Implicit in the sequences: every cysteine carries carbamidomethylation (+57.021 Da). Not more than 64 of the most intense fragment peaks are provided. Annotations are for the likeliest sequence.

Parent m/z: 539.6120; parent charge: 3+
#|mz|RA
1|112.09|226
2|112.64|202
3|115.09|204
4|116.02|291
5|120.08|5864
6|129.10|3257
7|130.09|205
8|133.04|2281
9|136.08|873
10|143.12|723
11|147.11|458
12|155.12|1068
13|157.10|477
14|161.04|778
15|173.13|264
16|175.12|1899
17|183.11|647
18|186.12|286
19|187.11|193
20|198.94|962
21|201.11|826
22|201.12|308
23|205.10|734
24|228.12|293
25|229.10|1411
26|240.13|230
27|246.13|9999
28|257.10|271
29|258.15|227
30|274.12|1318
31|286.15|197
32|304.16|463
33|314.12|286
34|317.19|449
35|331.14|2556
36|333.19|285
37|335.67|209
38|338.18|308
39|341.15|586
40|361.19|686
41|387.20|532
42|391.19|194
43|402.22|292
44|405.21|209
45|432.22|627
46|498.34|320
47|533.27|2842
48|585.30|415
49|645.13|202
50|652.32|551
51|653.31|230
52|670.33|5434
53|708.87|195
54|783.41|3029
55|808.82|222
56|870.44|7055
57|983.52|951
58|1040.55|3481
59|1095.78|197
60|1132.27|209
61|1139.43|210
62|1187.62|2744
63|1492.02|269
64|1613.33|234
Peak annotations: 246.13 (a2), 870.44 (y7), 120.08 (imm F), 670.33 (y5), 1040.55 (y9), 129.10 (internal GV-CO), 783.41 (y6), 533.27 (y4), 1187.62 (y10), 331.14 (b3), 133.04 (a1), 175.12 (y1), 274.12 (b2), 983.52 (y8), 205.10 (internal FG), 361.19 (internal GVFG), 183.11 (internal LS-H2O), 432.22 (y3), 652.32 (y5-H2O), 157.10 (internal GV), 304.16 (y2), 585.30 (y10-H2O++), 201.12 (internal LS), 338.18 (internal SLH), 173.13 (internal LS-CO), 240.13 (internal GLS-H2O), 653.31 (y5-NH3), 258.15 (internal GLS), 112.09 (imm R-NH3), 335.67 (y5++), 405.21 (internal FGLS), 286.15 (y2-H2O)
Shortlist: {"CLGVFGLSLHTQER": 0.99}
Chemical formula: C70H113N21O21S
Error: +0.1 ppm
Matched intensity: 81%
Bonds covered: 12 of 13
Precursor neutral mass: 1615.814 Da
Residues the ladder does not order: C1-L2

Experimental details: Species of origin: Schistosoma mansoni. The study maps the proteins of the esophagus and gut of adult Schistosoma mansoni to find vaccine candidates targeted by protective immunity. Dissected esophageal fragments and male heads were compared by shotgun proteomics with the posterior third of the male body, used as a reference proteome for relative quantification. Recorded for this sample: material: esophageal fragment; time: adult, 45 days after mouse infection. Digestion enzyme: trypsin.